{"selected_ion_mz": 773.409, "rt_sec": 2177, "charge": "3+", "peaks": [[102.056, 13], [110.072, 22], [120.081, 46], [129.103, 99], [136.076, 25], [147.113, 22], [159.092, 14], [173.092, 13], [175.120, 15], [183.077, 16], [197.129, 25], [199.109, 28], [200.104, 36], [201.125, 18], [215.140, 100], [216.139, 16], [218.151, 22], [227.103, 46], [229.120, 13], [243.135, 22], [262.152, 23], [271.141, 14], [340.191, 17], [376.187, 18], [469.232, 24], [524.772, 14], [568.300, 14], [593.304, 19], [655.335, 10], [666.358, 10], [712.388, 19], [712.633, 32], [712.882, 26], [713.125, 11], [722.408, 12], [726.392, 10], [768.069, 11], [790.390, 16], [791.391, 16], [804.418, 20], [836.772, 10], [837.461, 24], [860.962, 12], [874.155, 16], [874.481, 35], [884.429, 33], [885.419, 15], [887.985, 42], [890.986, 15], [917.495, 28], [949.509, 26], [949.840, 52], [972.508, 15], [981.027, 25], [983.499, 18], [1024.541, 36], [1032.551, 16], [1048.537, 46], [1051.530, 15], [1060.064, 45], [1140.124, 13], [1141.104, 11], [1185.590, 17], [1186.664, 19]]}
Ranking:
#1 AQASWTETASVDIEKVKDAIR, 0.90
Elemental formula: C100H164N28O35
Calculated mass: 2317.1914 Da
Matched intensity: 20%
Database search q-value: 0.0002
Protein match: Mercuric transport protein periplasmic component (merP, Q729M5)
Stretches of unproven order: A1-Q2, E7-T8, A9-I20
Annotation: y1+ 175.120, y13++ 722.408, y15++ 837.461, y16++ 887.985, y17++ 981.027, y18++ 1024.541, y19++ 1060.064, b2+ 200.104, b3+ 271.141, y17-NH3++ 972.508, b2-NH3+ 183.077, immonium E 102.056, immonium W 159.092

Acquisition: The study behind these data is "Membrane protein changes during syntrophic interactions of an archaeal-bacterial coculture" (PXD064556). Species listed for the study: Nitratidesulfovibrio vulgaris str. Hildenborough and Methanococcus maripaludis S2. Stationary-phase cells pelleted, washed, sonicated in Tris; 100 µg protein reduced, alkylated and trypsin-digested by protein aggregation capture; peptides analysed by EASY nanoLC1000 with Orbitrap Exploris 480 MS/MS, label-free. Digested with trypsin. Setup: Orbitrap Exploris 480, HCD.